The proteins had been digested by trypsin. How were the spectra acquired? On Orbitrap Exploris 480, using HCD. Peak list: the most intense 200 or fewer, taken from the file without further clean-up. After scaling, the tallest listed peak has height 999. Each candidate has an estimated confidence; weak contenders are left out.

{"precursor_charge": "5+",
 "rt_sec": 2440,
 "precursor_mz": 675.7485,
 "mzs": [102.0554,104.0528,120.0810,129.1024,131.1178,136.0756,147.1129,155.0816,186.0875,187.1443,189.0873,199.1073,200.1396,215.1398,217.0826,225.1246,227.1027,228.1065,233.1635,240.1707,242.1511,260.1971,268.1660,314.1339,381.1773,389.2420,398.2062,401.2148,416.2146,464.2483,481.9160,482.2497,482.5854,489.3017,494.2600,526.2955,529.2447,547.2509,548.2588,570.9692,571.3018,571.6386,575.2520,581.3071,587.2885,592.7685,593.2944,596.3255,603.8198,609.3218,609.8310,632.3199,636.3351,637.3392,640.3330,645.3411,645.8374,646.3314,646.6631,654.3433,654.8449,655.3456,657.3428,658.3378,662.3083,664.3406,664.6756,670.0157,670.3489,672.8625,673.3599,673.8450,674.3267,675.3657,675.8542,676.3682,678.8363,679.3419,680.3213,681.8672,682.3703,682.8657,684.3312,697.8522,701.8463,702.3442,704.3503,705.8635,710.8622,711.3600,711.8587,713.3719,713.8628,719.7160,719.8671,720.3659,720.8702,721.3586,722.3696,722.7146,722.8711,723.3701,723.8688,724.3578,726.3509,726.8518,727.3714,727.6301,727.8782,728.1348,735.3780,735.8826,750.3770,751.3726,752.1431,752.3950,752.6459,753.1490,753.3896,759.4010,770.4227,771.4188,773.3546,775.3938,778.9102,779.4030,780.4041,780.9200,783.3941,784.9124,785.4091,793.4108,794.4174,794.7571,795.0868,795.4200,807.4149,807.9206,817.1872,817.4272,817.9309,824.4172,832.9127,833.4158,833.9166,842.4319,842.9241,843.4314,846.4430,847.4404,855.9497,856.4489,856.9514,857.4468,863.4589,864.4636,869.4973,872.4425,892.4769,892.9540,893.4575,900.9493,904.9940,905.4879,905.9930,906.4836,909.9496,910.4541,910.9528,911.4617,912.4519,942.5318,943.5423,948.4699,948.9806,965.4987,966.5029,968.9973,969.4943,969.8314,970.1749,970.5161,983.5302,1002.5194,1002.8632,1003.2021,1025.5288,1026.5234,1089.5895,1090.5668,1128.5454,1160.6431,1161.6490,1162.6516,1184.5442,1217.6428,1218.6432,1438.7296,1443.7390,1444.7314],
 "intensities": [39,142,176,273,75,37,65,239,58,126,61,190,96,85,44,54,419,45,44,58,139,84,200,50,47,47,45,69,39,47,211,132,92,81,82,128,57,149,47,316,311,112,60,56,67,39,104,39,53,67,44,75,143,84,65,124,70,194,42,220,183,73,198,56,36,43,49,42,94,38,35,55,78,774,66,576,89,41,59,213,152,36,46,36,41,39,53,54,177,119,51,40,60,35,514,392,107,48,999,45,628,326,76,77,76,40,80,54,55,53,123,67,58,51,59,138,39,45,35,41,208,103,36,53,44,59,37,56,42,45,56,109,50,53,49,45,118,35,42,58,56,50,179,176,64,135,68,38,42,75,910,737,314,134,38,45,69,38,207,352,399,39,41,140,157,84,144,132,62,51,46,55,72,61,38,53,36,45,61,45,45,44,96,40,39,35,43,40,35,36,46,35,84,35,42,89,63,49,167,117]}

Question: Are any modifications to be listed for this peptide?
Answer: Nope.

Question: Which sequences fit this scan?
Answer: AKTYESIVKGETMPEPGLPESFNVLMHELK, probability 99%

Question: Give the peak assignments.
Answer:
147.1129: y1
260.1971: y2
389.2420: y3
526.2955: y4
657.3428: y5
770.4227: y6
869.4973: y7
983.5302: y8
1217.6428: y10
609.3218: y10++
673.8450: y11++
1443.7390: y12
722.3696: y12++
481.9160: y12+++
778.9102: y13++
807.4149: y14++
855.9497: y15++
570.9692: y15+++
968.9973: y17++
646.3314: y17+++
1025.5288: y27+++
200.1396: b2
464.2483: b4
593.2944: b5
680.3213: b6
793.4108: b7
892.4769: b8
603.8198: b11++
654.3433: b12++
1438.7296: b13
719.8671: b13++
832.9127: b15++
909.9496: b17++
129.1024: y1-H2O
713.3719: y12-H2O++
713.8628: y12-NH3++
847.4404: y15-NH3++
662.3083: b6-H2O
775.3938: b7-H2O
645.3411: b12-H2O++
710.8622: b13-H2O++
872.4425: b16-H2O++
900.9493: b17-H2O++
155.0816: int(PG)
189.0873: int(ES-CO)
199.1073: int(PE-CO)
217.0826: int(ES)
227.1027: int(PE)
268.1660: int(PGL)
314.1339: int(PES)
381.1773: int(PEPG)
416.2146: int(KGET)
494.2600: int(PEPGL)
102.0554: immonium E
104.0528: immonium M
120.0810: immonium F
136.0756: immonium Y
228.1065: int(PE) isotope
482.2497: y12+++ isotope
482.5854: y12+++ 2nd isotope
571.3018: y15+++ isotope
571.6386: y15+++ 2nd isotope
645.8374: b12-H2O++ isotope
646.6631: y17+++ isotope
654.8449: b12++ isotope
655.3456: b12++ 2nd isotope
711.3600: b13-H2O++ isotope
711.8587: b13-H2O++ 2nd isotope
720.3659: b13++ isotope
720.8702: b13++ 2nd isotope
722.8711: y12++ isotope
723.3701: y12++ 2nd isotope
723.8688: y12++ 3rd isotope
794.4174: b7 isotope
795.4200: b7 2nd isotope
807.9206: y14++ isotope
833.4158: b15++ isotope
833.9166: b15++ 2nd isotope
856.4489: y15++ isotope
856.9514: y15++ 2nd isotope
857.4468: y15++ 3rd isotope
910.4541: b17++ isotope
910.9528: b17++ 2nd isotope
911.4617: b17++ 3rd isotope
969.4943: y17++ isotope
1218.6432: y10 isotope
1444.7314: y12 isotope
Apparently also in the isolation window: TLLDRPFVFALNPGYATK, 3+, precursor 675.04. Ions: b2 215.1398, y6 636.3351, y7 750.3770, y8 863.4589, b10 1160.6431